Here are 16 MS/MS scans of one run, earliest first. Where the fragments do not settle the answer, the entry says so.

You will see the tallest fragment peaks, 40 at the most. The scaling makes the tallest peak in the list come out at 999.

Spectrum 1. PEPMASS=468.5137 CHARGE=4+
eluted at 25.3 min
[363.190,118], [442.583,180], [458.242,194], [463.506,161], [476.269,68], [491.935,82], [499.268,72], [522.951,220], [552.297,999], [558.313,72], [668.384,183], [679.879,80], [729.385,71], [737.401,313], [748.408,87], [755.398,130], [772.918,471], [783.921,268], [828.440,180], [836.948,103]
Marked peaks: [(363.19, "y3 +SEK"), (476.27, "y4 +L"), (679.88, "y11²⁺"), (737.40, "y12²⁺ +D"), (491.94, "y12³⁺"), (772.92, "y13²⁺ +A"), (836.95, "y14²⁺ +Q"), (828.44, "y14-NH3²⁺")]
Candidate peptides:
1) VVQADEENRKLILSEK (strong, 90%)
PTMs: none
Chemical formula: C80H139N23O28

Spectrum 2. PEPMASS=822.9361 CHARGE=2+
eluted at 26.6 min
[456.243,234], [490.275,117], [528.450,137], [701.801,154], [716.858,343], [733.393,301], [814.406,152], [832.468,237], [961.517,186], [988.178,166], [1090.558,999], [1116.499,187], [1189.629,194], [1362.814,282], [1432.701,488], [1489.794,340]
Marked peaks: [(733.39, "y6"), (832.47, "y7 +V"), (961.52, "y8 +E"), (1090.56, "y9 +E"), (1189.63, "y10 +V"), (1432.70, "y12 +NE"), (716.86, "y12²⁺"), (456.24, "b4"), (814.41, "precursor-NH3²⁺")]
Candidate peptides:
1) VINEVEEVTKNNTR (strong, 90%)
PTMs: none
Chemical formula: C68H117N21O26

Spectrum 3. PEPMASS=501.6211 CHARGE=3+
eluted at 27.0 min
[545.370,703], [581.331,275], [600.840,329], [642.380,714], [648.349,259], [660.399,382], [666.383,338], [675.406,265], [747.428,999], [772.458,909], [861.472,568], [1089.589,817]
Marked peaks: [(545.37, "y5"), (660.40, "y6 +D"), (747.43, "y7 +S"), (861.47, "y8 +N"), (1089.59, "y10 +EV"), (642.38, "b6"), (600.84, "y11-NH3²⁺")]
Candidate peptides:
1) ATIKEVNSDSLVVK (strong, 90%)
PTMs: none
Chemical formula: C65H115N17O23

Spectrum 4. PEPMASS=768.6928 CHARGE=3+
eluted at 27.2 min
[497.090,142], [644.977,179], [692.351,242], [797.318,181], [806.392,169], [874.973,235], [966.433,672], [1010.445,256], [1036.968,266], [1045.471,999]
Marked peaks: [(692.35, "y6"), (806.39, "y7 +N"), (966.43, "y18²⁺"), (1045.47, "y20²⁺ +AS"), (1036.97, "y20-NH3²⁺")]
Candidate peptides:
1) TIASPGHGIMAMDESNATC(cam)GKR (weak, 60%)
2) anything else (weak, 40%)

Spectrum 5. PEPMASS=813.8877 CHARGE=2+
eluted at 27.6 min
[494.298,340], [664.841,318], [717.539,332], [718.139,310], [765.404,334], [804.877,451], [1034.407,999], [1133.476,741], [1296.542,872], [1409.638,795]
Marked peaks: [(494.30, "y4"), (1034.41, "b9"), (1133.48, "b10 +V"), (1296.54, "b11 +Y"), (804.88, "precursor-H2O²⁺")]
Candidate peptides:
1) (ac)-SSDSSREENVYLAK (strong, 90%)
PTMs: acetylation on the N-terminus
Chemical formula: C67H107N19O28

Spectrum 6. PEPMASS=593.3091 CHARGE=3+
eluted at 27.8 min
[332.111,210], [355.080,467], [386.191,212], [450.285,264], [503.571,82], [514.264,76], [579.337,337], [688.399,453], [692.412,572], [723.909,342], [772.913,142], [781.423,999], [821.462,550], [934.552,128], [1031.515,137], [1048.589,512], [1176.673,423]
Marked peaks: [(450.29, "y3 +FKR"), (579.34, "y4 +E"), (692.41, "y5 +L"), (821.46, "y6 +E"), (934.55, "y7 +L"), (1048.59, "y8 +N"), (1176.67, "y9 +K"), (688.40, "y11²⁺ +AQ"), (723.91, "y12²⁺ +A"), (781.42, "y13²⁺ +D"), (332.11, "b3 +SED"), (772.91, "y13-NH3²⁺")]
Candidate peptides:
1) SEDAAQKNLELEFKR (very strong, 99%)
PTMs: none
Chemical formula: C76H124N22O27

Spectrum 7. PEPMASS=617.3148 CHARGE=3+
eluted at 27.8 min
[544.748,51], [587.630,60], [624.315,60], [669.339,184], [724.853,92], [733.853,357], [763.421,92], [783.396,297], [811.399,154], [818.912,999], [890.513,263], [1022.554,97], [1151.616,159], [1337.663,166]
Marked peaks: [(763.42, "y7"), (1022.55, "y9 +MK"), (1151.62, "y10 +E"), (1337.66, "y12 +GE"), (669.34, "y12²⁺"), (733.85, "y13²⁺ +E"), (783.40, "y14²⁺ +V"), (818.91, "y15²⁺ +A"), (724.85, "y13-H2O²⁺")]
Candidate peptides:
1) NVAVEGEEMKTTESVVK (strong, 90%)
PTMs: none
Chemical formula: C77H132N20O30S

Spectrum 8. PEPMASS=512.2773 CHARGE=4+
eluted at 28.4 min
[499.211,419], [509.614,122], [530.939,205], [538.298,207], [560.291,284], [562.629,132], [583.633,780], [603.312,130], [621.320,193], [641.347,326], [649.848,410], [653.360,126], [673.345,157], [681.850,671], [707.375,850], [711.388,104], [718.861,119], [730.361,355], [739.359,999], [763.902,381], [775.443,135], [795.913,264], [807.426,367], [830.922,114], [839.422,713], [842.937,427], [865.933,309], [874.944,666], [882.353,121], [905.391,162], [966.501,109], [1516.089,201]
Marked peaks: [(538.30, "y9²⁺"), (681.85, "y12²⁺ +GTE"), (739.36, "y13²⁺ +D"), (795.91, "y14²⁺ +L"), (530.94, "y14³⁺"), (839.42, "y15²⁺ +S"), (874.94, "y16²⁺ +A"), (583.63, "y16³⁺"), (621.32, "y17³⁺ +I"), (560.29, "y4-NH3"), (649.85, "y12-CH4SO²⁺"), (673.35, "y12-NH3²⁺"), (730.36, "y13-H2O²⁺"), (763.90, "y14-CH4SO²⁺"), (807.43, "y15-CH4SO²⁺"), (830.92, "y15-NH3²⁺"), (842.94, "y16-CH4SO²⁺"), (865.93, "y16-H2O²⁺")]
Candidate peptides:
1) IAIASLDGTEVGGREM(ox)RVR (strong, 90%)
PTMs: oxidation on M16
Chemical formula: C84H148N28O29S

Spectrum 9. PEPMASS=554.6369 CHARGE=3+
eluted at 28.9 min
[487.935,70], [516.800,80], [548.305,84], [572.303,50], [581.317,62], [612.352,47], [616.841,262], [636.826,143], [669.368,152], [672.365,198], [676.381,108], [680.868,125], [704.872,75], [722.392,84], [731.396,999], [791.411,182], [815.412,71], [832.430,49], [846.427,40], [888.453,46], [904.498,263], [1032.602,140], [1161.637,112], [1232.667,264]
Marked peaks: [(676.38, "y5"), (791.41, "y6 +D"), (904.50, "y7 +L"), (1032.60, "y8 +K"), (516.80, "y8²⁺"), (1161.64, "y9 +E"), (581.32, "y9²⁺"), (1232.67, "y10 +A"), (616.84, "y10²⁺"), (680.87, "y11²⁺ +Q"), (731.40, "y12²⁺ +T"), (487.94, "y12³⁺"), (672.37, "y11-NH3²⁺"), (722.39, "y12-H2O²⁺")]
Candidate peptides:
1) TVTQAEKLDEMLKR (very strong, 99%)
PTMs: none
Chemical formula: C70H124N20O24S

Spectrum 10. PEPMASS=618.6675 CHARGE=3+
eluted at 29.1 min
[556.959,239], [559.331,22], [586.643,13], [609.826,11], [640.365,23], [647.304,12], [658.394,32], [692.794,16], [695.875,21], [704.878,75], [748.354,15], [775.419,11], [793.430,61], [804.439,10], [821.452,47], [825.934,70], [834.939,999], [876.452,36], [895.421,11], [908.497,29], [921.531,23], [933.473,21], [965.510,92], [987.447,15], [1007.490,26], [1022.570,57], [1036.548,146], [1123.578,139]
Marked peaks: [(793.43, "y7"), (921.53, "y8 +K"), (1022.57, "y9 +T"), (640.37, "y12²⁺ +GSI"), (704.88, "y13²⁺ +E"), (834.94, "y15²⁺ +PY"), (556.96, "y15³⁺"), (933.47, "b9"), (775.42, "y7-H2O"), (559.33, "y10-H2O²⁺"), (695.88, "y13-H2O²⁺"), (825.93, "y15-H2O²⁺"), (647.30, "int. PYEGSI")]
Candidate peptides:
1) GKPYEGSITKMPFVATK (strong, 90%)
PTMs: none
Chemical formula: C85H136N20O24S

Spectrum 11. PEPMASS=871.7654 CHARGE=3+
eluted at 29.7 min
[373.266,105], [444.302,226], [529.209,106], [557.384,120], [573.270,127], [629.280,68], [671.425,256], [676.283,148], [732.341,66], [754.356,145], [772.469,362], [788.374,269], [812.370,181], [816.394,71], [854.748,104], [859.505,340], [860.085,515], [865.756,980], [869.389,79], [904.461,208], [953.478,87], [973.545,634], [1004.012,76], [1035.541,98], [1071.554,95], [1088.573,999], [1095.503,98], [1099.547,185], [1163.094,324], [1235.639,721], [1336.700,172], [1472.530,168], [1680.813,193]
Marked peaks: [(557.38, "y5"), (671.43, "y6 +N"), (772.47, "y7 +T"), (859.51, "y8 +S"), (973.55, "y9 +N"), (1088.57, "y10 +D"), (1235.64, "y11 +F"), (1336.70, "y12 +T"), (904.46, "y16²⁺"), (1163.09, "y20²⁺"), (1071.55, "y10-NH3"), (529.21, "b4-NH3"), (676.28, "b5-NH3"), (788.37, "b6-H2O"), (573.27, "b9-H2O²⁺"), (754.36, "b12-H2O²⁺"), (812.37, "b13-NH3²⁺"), (869.39, "b14-NH3²⁺"), (865.76, "precursor-H2O³⁺")]
Candidate peptides:
1) QC(cam)KEFIKNDNTFDNSTNIAVVR (strong, 90%)
PTMs: carbamidomethylation on C2
Chemical formula: C111H177N33O38S

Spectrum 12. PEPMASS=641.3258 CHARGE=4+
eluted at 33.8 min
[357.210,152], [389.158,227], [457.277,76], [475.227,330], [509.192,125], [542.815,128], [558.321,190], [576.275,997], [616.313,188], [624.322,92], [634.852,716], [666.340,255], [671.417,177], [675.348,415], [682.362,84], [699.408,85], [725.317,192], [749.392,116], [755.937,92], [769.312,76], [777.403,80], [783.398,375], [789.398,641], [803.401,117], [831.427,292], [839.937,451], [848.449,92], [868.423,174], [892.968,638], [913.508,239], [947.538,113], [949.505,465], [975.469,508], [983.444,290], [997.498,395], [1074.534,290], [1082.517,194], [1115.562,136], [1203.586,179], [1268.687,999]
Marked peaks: [(457.28, "y5"), (558.32, "y6 +T"), (671.42, "y7 +I"), (1268.69, "y13"), (634.85, "y13²⁺"), (892.97, "y17²⁺"), (949.51, "y18²⁺ +L"), (682.36, "y19³⁺ +F"), (749.39, "y21³⁺ +SN"), (1203.59, "y22²⁺ +C(cam)")]
Candidate peptides:
1) GVC(cam)SNFLC(cam)DLKPGDEAKITGPVGK (strong, 90%)
PTMs: carbamidomethylation on C3 and carbamidomethylation on C8
Chemical formula: C110H180N30O36S2

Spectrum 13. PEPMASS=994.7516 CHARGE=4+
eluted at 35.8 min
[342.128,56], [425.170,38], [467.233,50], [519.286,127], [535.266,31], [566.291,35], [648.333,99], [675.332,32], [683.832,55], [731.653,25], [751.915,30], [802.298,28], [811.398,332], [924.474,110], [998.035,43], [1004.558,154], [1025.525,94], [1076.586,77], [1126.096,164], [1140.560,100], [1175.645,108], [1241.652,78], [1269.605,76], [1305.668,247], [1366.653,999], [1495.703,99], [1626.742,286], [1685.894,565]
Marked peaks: [(519.29, "y5"), (648.33, "y6 +E"), (811.40, "y7 +Y"), (924.47, "y8 +L"), (1025.53, "y9 +T"), (1140.56, "y10 +D"), (1269.61, "y11 +E"), (1366.65, "y12 +P"), (683.83, "y12²⁺"), (1495.70, "y13 +E"), (1626.74, "y14 +M"), (1004.56, "b9"), (1685.89, "b16"), (1126.10, "b22²⁺"), (1175.65, "b23²⁺ +V"), (1305.67, "b25²⁺ +ME")]
Candidate peptides:
1) SGINYTIVRPGGLKNDPPTGNVVMEPEDTLYEGSISR (strong, 90%)
PTMs: none
Chemical formula: C172H275N47O59S

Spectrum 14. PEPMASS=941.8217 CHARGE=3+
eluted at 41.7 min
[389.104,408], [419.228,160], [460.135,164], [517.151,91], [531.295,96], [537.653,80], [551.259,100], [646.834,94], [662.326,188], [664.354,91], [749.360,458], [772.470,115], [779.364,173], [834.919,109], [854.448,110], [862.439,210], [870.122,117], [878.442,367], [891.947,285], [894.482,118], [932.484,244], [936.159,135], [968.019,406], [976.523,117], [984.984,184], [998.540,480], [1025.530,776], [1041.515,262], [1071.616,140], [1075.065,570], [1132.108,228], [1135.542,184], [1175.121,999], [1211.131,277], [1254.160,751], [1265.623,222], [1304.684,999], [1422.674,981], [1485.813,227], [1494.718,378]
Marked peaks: [(531.30, "y5"), (772.47, "y7 +LK"), (1071.62, "y10 +EAV"), (894.48, "y17²⁺"), (968.02, "y18²⁺ +F"), (1025.53, "y19²⁺ +D"), (1075.07, "y20²⁺ +V"), (1175.12, "y22²⁺ +SL"), (1254.16, "y24²⁺ +SA"), (1304.68, "y25²⁺ +T"), (870.12, "y25³⁺")]
Candidate peptides:
1) SQTSASLVDFSSKEGDIEAVLKDIAGR (strong, 90%)
PTMs: none
Chemical formula: C120H199N33O45

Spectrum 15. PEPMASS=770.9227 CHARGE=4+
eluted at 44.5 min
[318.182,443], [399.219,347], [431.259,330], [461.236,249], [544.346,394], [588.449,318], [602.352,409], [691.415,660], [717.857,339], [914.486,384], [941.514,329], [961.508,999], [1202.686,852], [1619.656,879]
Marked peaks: [(318.18, "y3 +NGK"), (431.26, "y4 +L"), (544.35, "y5 +L"), (691.42, "y6 +F"), (1202.69, "y11")]
Candidate peptides:
1) AEIGDLITQLESKNPTPAPTEALFLLNGK (weak, 60%)
2) anything else (weak, 40%)

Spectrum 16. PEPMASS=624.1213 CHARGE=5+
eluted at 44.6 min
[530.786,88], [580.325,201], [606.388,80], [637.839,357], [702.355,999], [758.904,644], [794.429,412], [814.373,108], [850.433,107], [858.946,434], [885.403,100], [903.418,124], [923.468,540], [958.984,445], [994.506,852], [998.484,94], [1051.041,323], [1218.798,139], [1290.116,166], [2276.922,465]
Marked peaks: [(530.79, "y8²⁺"), (580.33, "y9²⁺ +V"), (637.84, "y10²⁺ +D"), (702.36, "y11²⁺ +E"), (758.90, "y12²⁺ +I"), (794.43, "y13²⁺ +A"), (858.95, "y14²⁺ +E"), (923.47, "y15²⁺ +E"), (958.98, "y16²⁺ +A"), (994.51, "y17²⁺ +A"), (1051.04, "y18²⁺ +L"), (903.42, "b10"), (850.43, "y14-NH3²⁺"), (814.37, "b9-H2O"), (885.40, "b10-H2O"), (998.48, "b11-H2O")]
Candidate peptides:
1) ATDTGEIGSALLAAEEAIEDVEETERLKR (strong, 90%)
PTMs: none
Chemical formula: C130H218N36O52

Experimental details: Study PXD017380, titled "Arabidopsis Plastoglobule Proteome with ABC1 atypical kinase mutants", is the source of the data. The sample derives from Arabidopsis thaliana. Conditions of this sample: strain: Col-0; time: 2.5 weeks growth; medium: soil, 16 hour photoperiod. Proteolysis: trypsin. Run on Q Exactive.